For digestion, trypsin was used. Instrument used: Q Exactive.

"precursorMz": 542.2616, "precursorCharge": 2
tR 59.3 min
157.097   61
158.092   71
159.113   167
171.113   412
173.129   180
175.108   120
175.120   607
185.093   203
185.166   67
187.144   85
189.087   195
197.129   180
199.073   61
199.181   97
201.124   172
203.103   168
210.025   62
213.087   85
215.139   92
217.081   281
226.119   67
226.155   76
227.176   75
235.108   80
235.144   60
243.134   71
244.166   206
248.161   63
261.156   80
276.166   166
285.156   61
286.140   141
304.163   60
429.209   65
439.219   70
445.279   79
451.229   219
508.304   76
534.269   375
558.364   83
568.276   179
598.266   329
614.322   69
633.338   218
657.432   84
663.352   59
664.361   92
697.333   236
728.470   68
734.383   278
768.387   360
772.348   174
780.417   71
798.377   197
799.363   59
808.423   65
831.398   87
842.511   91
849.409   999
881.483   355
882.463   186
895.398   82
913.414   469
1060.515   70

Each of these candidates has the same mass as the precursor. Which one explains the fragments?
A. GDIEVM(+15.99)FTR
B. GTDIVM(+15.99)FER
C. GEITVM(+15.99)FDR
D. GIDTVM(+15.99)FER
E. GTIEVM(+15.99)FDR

Option: D; peptide: GIDTVM(+15.99)FER. A count of matched b and y ions gives 4 for A, 5 for B, 1 for C, 9 for D and 1 for E.

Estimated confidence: 0.99
Annotation:
158.092  y1-NH3
171.113  b2
175.120  y1
286.140  b3
304.163  y2
451.229  y3
534.269  y4-CH4SO
598.266  y4
633.338  y5-CH4SO
697.333  y5
734.383  y6-CH4SO
798.377  y6
849.409  y7-CH4SO
895.398  y7-H2O
913.414  y7